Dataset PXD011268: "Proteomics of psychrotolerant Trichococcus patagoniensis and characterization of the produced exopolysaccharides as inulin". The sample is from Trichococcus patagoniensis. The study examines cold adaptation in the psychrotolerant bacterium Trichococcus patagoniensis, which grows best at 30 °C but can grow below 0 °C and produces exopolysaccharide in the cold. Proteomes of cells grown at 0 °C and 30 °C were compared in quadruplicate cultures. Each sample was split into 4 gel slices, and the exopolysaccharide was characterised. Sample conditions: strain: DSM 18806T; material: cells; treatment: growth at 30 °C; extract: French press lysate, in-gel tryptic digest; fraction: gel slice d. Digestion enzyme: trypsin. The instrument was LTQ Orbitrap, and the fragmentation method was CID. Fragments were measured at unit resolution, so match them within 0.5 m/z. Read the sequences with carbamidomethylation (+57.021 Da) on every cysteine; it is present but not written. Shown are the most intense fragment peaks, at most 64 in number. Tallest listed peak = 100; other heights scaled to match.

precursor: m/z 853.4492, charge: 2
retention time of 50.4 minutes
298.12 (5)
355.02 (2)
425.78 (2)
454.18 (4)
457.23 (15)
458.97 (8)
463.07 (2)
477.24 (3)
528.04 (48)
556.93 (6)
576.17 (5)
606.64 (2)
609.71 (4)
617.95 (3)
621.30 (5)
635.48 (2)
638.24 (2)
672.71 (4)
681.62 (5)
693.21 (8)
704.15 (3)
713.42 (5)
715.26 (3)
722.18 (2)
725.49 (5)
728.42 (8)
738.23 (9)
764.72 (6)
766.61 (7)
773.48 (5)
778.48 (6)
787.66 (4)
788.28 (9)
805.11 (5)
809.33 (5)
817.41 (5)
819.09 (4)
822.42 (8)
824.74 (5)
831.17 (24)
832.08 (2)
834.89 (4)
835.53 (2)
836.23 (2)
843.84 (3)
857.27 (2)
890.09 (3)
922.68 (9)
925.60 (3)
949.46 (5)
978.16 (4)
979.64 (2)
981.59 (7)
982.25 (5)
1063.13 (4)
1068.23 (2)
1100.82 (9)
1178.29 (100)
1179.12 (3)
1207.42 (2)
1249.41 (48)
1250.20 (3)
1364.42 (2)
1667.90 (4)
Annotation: y4 (457.23), y5 (528.04), y7 (728.42), b5 (638.24), b10 (1178.29), b11 (1249.41), b14(2+) (788.28), y8-H2O (809.33), a6 (738.23), b10 13C (1179.12)
Putative IDs:
1) DNNYMKIVSLAPEVL [99%]
Elemental formula: C76H124N18O24S | Explained intensity: 50% | Backbone bonds with an ion: 5 of 14 | From protein: Large ribosomal subunit protein uL14 (rplN, A0A2T5IP84) | Taxon: Trichococcus patagoniensis | Precursor neutral mass: 1704.884 Da | Residues the ladder does not order: D1-M5, K6-V8, S9-L10, P12-V14